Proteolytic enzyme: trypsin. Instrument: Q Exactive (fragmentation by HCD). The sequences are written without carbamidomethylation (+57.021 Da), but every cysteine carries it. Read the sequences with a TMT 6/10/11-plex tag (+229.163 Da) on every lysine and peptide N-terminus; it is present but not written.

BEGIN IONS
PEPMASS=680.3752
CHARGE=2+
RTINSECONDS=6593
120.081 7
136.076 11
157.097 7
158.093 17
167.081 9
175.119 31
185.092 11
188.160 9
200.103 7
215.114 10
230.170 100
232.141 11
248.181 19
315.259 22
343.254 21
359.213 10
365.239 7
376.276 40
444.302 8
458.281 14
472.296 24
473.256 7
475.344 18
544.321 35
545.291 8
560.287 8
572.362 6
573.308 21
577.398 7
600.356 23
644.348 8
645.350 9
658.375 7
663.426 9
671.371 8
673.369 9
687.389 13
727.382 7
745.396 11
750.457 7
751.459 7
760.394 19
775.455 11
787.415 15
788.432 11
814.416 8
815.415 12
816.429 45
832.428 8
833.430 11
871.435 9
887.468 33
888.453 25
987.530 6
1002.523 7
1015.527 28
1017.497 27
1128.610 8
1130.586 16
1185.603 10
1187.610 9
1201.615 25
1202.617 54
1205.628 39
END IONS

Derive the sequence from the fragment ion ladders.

The precursor sits at m/z 680.3752 with charge 2+, so the neutral mass is 1358.736 Da.

The y ladder begins at 19.018 (water plus a proton) and is read from the C-terminus:
y1 175.119: +156.101 = R
y2 232.141: +57.022 = G
y(n) 544.321: +312.180 = an unassigned stretch
y(n) 673.369: +129.048 = E
y(n) 760.394: +87.025 = S
y(n) 888.453: +128.059 = Q
y(n) 1017.497: +129.044 = E
Delta (MH+ - last y): 342.25 = L/I with the terminal +229.16

From the N-terminus, the b series, with one proton (1.007) as its origin:
b1 343.254: +342.247 = L/I with the terminal +229.16
b2 472.296: +129.042 = E
b3 600.356: +128.060 = Q
b4 687.389: +87.033 = S
b5 816.429: +129.040 = E
b6 887.468: +71.039 = A
b7 1015.527: +128.059 = Q
b8 1128.610: +113.083 = L/I
Difference between MH+ less water and the last b ion: 213.12 = possibly G + R, or N + V

The matched peptide reads LEQSEAQLGR and has a calculated mass of 1358.736 Da. Caveat: nothing in these steps tells L from I.

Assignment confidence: firm
Fragment assignments:
- 158.093: y1-NH3
- 175.119: y1
- 200.103: int(AQ)
- 215.114: y2-NH3
- 230.170: cleaved tag
- 232.141: y2
- 315.259: a1
- 343.254: b1
- 444.302: a2
- 472.296: b2
- 544.321: y5
- 572.362: a3
- 600.356: b3
- 671.371: precursor-H2O++
- 673.369: y6
- 687.389: b4
- 760.394: y7
- 788.432: a5
- 816.429: b5
- 871.435: y8-NH3
- 887.468: b6
- 888.453: y8
- 987.530: a7
- 1015.527: b7
- 1017.497: y9
- 1128.610: b8
Likely also present: EVDATSPAPSTSSTVK, 3+, precursor 679.04. Ions: y1 376.276, b2 458.281, y2 475.344, b3 573.308, b4 644.348, y4 663.426, b5 745.396, y5 750.457, b6 832.428